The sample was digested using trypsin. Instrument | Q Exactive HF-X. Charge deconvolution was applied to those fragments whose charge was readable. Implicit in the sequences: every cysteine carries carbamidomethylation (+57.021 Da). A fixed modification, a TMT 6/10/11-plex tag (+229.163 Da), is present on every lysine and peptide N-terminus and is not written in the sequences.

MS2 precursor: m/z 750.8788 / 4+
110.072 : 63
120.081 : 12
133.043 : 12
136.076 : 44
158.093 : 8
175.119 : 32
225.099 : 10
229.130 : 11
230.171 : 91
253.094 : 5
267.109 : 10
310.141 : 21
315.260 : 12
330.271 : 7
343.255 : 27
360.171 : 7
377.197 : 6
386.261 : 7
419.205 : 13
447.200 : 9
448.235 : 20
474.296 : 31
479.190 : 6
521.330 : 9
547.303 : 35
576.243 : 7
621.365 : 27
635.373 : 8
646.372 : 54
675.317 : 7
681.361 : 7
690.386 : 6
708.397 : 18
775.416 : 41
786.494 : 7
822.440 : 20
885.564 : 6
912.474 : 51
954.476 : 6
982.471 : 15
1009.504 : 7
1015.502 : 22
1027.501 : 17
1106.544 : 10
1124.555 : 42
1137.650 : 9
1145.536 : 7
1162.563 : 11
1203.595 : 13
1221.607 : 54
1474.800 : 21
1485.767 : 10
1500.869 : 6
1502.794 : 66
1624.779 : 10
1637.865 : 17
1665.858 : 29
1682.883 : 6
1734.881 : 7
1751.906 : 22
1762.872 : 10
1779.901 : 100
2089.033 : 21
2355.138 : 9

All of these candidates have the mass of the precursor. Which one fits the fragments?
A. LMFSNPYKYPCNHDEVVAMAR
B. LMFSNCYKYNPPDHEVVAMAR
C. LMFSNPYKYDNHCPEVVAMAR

Option: B; peptide: LMFSNCYKYNPPDHEVVAMAR. Matching the b and y ions to the spectrum gives 13 for A, 22 for B and 12 for C.

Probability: 99%
Ions assigned:
ion	m/z
imm. H	110.072
imm. F	120.081
imm. C(cam)	133.043
imm. Y	136.076
y1-NH3	158.093
y1	175.119
internal DH-CO	225.099
y2-NH3	229.130
tag ion	230.171
internal DH	253.094
internal HE	267.109
internal PPD	310.141
a1	315.260
b1	343.255
y3-NH3	360.171
y3	377.197
internal PPDH	447.200
y4	448.235
b2	474.296
internal PDHE	479.190
internal YK	521.330
y5	547.303
internal PPDHE	576.243
b3	621.365
internal KYN	635.373
y6	646.372
internal CYK	681.361
b4-H2O	690.386
b4	708.397
y7	775.416
b5	822.440
y8	912.474
a6	954.476
b6	982.471
y9	1027.501
y10-H2O	1106.544
y10	1124.555
b7	1145.536
y11-H2O	1203.595
y11	1221.607
a8	1474.800
b8-NH3	1485.767
b8	1502.794
a9	1637.865
b9	1665.858
a10	1751.906
b10-NH3	1762.872
b10	1779.901
b13	2089.033
b15	2355.138